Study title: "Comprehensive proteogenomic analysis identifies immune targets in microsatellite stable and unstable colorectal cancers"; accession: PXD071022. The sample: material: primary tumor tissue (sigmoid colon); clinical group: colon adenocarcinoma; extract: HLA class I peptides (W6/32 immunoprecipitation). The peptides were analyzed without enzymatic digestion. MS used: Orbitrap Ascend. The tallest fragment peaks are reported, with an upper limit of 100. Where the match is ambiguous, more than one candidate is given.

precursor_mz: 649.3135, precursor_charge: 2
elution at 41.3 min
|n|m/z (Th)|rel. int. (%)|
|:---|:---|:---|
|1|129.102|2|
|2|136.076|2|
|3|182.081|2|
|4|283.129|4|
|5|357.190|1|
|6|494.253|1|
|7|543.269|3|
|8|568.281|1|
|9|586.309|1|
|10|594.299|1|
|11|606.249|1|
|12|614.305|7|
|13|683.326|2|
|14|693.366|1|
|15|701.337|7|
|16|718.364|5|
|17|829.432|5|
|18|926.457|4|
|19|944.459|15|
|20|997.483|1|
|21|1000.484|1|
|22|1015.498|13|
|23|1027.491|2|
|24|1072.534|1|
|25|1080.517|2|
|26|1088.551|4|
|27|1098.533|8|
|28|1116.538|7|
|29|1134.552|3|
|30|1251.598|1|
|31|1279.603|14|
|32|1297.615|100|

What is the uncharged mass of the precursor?
1296.612 Da, i.e. (m/z − 1.00728) × 2.

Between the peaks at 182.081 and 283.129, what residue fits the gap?
For a gap of 101.048, the match is threonine (T), with residue mass 101.048.

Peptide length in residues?
It has 11 residues.

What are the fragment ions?
- precursor, 1297.615
- b8, 944.459
- b9, 1015.498
- b10-H2O, 1098.533
- b10, 1116.538
- b5, 614.305
- b6, 701.337
- b7, 829.432
- a10, 1088.551
- b8-H2O, 926.457
- y2, 283.129
- b4, 543.269
- b6-H2O, 683.326
- imm(Y), 136.076
- y1, 182.081
- a5, 586.309
- b3, 357.190
- b9-H2O, 997.483

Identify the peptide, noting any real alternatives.
REAWASKDATY (prob. 99%)